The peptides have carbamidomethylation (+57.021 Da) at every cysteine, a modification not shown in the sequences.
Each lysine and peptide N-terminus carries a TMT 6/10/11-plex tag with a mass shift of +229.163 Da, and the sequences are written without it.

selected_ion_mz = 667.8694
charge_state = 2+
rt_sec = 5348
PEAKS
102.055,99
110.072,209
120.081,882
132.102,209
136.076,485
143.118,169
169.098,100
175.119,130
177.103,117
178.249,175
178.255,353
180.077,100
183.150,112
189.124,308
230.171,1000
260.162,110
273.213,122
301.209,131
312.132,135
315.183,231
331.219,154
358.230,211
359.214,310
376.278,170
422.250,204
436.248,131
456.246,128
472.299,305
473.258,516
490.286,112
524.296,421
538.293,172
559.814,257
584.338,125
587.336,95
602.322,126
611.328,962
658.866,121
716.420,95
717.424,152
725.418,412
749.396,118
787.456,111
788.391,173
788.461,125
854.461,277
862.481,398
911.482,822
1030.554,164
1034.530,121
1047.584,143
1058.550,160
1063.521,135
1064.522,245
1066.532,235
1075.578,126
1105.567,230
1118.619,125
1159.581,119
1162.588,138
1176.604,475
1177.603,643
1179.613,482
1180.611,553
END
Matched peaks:
132.102 → y1 +L
189.124 → y2 +G
260.162 → y3 +A
862.481 → y8
1034.530 → y10 +GD
301.209 → b1 +A
358.230 → b2 +G
473.258 → b3 +D
436.248 → b6++ +RIE
1075.578 → b8 +GF
538.293 → b8++
602.322 → b10++ +AG
725.418 → b5-NH3
854.461 → b6-NH3
911.482 → b7-NH3
456.246 → b7-NH3++
1058.550 → b8-NH3
273.213 → a1
1047.584 → a8
658.866 → prec-H2O++
102.055 → imm. E
120.081 → imm. F
230.171 → cleaved tag
Peptide call: AGDRIEGFAGL, 0.98
Error: +3.7 ppm
Share of listed intensity explained: 41%
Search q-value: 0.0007
Residues whose order the peaks leave open: R4-E6, G7-F8

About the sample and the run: Material from Desulfitobacterium hafniense DCB-2 was analysed. The sample: strain: DCB-2; material: cells; extract: OFF-Gel peptide fraction; fraction: 01. The peptides result from digestion with trypsin. The peptide ions were fragmented by HCD; the mass spectrometer was Orbitrap Fusion Lumos.